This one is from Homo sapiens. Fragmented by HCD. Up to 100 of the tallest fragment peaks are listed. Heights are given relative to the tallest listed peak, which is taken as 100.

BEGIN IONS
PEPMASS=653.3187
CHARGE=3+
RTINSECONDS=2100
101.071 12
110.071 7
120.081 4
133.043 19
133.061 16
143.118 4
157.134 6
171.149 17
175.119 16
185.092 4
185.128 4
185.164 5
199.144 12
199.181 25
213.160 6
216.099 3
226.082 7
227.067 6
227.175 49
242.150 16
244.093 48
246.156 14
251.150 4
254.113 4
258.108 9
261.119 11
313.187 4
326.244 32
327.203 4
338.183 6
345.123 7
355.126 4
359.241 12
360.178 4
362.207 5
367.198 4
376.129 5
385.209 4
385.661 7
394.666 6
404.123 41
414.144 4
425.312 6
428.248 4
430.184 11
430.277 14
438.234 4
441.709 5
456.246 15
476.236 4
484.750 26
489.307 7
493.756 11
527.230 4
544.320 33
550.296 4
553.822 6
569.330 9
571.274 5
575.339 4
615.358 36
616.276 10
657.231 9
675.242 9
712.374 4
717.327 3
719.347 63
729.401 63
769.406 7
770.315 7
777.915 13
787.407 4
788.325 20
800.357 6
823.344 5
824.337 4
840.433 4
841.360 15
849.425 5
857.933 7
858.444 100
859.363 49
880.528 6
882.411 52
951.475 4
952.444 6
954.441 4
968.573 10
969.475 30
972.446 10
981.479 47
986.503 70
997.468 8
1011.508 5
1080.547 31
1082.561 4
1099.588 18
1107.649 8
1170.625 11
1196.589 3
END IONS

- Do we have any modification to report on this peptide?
  Yes, record carbamidomethylation on C3.

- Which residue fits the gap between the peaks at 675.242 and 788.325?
  Subtraction gives 113.083, which matches the residue mass of leucine or isoleucine (L/I) (113.084).

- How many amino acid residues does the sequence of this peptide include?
  Residue count: 18.

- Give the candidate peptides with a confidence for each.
  DQC[+57.0215]PSSLAIQENANALAR
Assignment confidence: 0.99

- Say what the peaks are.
  175.119 -> y1; 246.156 -> y2; 359.241 -> y3; 430.277 -> y4; 544.320 -> y5; 615.358 -> y6; 729.401 -> y7; 858.444 -> y8; 986.503 -> y9; 493.756 -> y9++; 1099.588 -> y10; 550.296 -> y10++; 1170.625 -> y11; 777.915 -> y15++; 857.933 -> y16++; 244.093 -> b2; 404.123 -> b3; 675.242 -> b6; 788.325 -> b7; 859.363 -> b8; 972.446 -> b9; 712.374 -> y7-NH3; 840.433 -> y8-H2O; 969.475 -> y9-NH3; 484.750 -> y9-H2O++; 1082.561 -> y10-NH3; 769.406 -> y15-NH3++; 849.425 -> y16-NH3++; 226.082 -> b2-H2O; 227.067 -> b2-NH3; 657.231 -> b6-H2O; 770.315 -> b7-H2O; 954.441 -> b9-H2O; 216.099 -> a2; 376.129 -> a3; 157.134 -> internal LA-CO; 185.092 -> internal PS; 185.128 -> internal LA; 242.150 -> internal IQ; 258.108 -> internal QE; 313.187 -> internal AIQ; 345.123 -> internal C[+57.0215]PS; 385.209 -> internal PSSL; 456.246 -> internal PSSLA; 569.330 -> internal PSSLAI; 101.071 -> immonium Q; 133.043 -> immonium C(cam)